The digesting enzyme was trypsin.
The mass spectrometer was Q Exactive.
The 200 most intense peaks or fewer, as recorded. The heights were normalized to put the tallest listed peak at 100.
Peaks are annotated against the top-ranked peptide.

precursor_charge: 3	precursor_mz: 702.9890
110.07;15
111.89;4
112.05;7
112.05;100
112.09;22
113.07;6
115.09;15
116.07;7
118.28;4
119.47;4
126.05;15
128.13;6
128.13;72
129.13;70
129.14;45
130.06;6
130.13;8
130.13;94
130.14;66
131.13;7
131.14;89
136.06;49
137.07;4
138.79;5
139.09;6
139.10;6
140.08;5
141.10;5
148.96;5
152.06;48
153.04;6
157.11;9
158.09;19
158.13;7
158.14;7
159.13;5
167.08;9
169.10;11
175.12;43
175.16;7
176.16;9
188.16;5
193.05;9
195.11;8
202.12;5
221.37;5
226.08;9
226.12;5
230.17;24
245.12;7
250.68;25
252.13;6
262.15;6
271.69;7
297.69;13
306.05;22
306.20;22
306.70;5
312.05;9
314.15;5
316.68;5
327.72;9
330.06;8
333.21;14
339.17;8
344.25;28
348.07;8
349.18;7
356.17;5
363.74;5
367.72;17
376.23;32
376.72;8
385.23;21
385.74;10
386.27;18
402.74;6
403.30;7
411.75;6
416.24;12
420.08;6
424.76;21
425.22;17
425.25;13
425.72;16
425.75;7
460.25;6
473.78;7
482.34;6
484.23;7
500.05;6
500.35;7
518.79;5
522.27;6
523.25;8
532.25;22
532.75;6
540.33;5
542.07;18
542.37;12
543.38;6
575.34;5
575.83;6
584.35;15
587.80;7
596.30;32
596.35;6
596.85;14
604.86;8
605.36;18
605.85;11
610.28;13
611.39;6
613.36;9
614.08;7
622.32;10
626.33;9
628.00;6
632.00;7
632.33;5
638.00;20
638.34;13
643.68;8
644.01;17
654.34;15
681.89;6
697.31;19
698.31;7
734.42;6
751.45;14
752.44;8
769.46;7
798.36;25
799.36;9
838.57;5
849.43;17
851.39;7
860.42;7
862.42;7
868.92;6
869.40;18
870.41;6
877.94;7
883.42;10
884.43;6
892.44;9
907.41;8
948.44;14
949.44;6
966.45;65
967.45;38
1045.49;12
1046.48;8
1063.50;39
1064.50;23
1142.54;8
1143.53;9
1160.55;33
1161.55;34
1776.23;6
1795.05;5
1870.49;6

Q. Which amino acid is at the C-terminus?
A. The residue is arginine (R).

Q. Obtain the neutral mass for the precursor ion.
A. Computed: 2105.945 Da. Method: (m/z − 1.00728) × 3.

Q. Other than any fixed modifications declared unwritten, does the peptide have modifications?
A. Yes. Modification(s): a TMT 6/10/11-plex tag on the N-terminus, phosphorylation on S3 and phosphorylation on S5.

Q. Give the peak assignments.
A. R-NH3 immonium = 112.09 | tag reporter = 128.13 | tag reporter = 128.13 | tag reporter = 129.13 | tag reporter = 129.14 | tag reporter = 130.13 | tag reporter = 130.13 | tag reporter = 130.14 | tag reporter = 131.13 | tag reporter = 131.14 | y1-H2O = 157.11 | y1-NH3 = 158.09 | y1 = 175.12 | whole tag = 230.17 | y2-NH3 = 245.12 | y2 = 262.15 | b2++ = 271.69 | b3-H3PO4++ = 306.20 | b3-H3PO4++ iso1 = 306.70 | y3 = 349.18 | b1 = 386.27 | b5-H3PO4++ = 425.22 | b5-H3PO4++ iso1 = 425.72 | b7-H3PO4++ = 522.27 | y5 = 523.25 | y11++ = 532.25 | y11++ iso1 = 532.75 | b2 = 542.37 | b2 iso1 = 543.38 | y6 = 610.28 | b3-H3PO4 = 611.39 | y7 = 697.31 | y7 iso1 = 698.31 | y8 = 798.36 | y8 iso1 = 799.36 | b5-H3PO4 = 849.43 | y9-H2O = 851.39 | y9 = 869.40 | y9 iso1 = 870.41 | y10-H2O = 948.44 | y10-H2O iso1 = 949.44 | y10 = 966.45 | y10 iso1 = 967.45 | y11-H2O = 1045.49 | y11-H2O iso1 = 1046.48 | y11 = 1063.50 | y11 iso1 = 1064.50 | y12-H2O = 1142.54 | y12-NH3 = 1143.53 | y12 = 1160.55 | y12 iso1 = 1161.55

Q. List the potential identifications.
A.
#1 (+229.16)-RRS(+79.97)AS(+79.97)PPPATSSSSSSR, probability 99%